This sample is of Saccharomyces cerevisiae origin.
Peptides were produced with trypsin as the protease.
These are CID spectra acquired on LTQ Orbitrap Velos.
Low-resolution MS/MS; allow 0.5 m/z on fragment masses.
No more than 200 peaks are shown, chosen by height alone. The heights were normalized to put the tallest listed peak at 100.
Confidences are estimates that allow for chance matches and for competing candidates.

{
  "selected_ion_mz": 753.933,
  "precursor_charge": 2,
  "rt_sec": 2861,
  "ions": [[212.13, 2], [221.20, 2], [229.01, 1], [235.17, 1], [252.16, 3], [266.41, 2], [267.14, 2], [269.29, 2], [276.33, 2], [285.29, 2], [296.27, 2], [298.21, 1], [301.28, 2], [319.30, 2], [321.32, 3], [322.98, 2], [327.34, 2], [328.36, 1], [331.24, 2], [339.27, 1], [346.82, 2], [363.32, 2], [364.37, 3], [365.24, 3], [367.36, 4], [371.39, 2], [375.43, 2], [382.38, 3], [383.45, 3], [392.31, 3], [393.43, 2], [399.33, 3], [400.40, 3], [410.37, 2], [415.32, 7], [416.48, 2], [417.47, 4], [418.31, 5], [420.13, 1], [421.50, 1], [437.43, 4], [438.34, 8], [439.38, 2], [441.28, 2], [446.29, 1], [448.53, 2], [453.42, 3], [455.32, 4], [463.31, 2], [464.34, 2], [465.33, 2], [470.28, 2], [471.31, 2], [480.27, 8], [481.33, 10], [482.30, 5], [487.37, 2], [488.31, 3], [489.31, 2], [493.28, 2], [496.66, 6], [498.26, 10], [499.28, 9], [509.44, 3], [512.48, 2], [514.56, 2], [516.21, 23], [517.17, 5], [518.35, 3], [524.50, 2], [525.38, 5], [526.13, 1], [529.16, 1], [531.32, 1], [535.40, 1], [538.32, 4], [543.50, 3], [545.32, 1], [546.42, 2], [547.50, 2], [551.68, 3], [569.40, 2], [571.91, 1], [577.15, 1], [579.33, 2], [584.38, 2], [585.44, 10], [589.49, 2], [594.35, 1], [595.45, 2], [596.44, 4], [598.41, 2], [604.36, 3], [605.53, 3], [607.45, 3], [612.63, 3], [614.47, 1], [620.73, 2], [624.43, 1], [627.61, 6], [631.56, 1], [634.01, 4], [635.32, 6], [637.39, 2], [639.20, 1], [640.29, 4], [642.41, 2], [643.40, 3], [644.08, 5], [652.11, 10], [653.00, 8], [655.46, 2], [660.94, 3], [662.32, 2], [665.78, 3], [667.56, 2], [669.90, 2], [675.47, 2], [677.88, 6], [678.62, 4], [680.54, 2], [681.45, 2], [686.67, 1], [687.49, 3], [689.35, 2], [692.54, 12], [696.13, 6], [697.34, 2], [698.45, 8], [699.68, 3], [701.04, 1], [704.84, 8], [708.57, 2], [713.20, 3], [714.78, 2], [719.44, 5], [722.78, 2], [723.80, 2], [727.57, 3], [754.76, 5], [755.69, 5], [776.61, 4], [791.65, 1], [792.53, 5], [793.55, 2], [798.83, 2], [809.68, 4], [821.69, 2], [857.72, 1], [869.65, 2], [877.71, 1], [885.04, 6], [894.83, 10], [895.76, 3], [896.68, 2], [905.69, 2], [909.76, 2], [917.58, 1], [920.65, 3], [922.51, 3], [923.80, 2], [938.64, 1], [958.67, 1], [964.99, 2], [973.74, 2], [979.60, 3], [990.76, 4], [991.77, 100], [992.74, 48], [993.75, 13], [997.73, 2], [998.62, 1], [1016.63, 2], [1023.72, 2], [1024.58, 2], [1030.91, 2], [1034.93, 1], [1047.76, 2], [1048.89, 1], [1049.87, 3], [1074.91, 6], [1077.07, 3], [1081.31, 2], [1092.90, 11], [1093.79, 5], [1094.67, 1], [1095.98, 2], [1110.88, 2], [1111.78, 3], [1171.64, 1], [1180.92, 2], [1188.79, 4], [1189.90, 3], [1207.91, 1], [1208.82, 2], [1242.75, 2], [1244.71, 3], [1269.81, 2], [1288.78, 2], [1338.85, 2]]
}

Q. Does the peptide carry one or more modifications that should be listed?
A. Yes (a heavy SILAC label on K14).

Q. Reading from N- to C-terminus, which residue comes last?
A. K, that is, lysine.

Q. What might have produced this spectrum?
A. VSNNTPPVLFATLK[+6.0201] (confidence 0.99)

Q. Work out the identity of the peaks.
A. 991.77 y9, 992.74 y9 isotope, 516.21 b5, 692.54 b7-H2O, 1092.90 y10, 652.11 y12-H2O++, 585.44 y5, 894.83 y8, 498.26 b5-H2O, 698.45 y6, 438.34 y4, 415.32 b4, 1093.79 y10 isotope, 792.53 b8-NH3, 517.17 b5 isotope, 596.44 b6-NH3, 367.36 y3, 1188.79 y11-H2O, 488.31 a5, 922.51 b9, 895.76 y8 isotope, 301.28 b3, 416.48 b4 isotope, 439.38 y4 isotope, 793.55 b8-NH3 isotope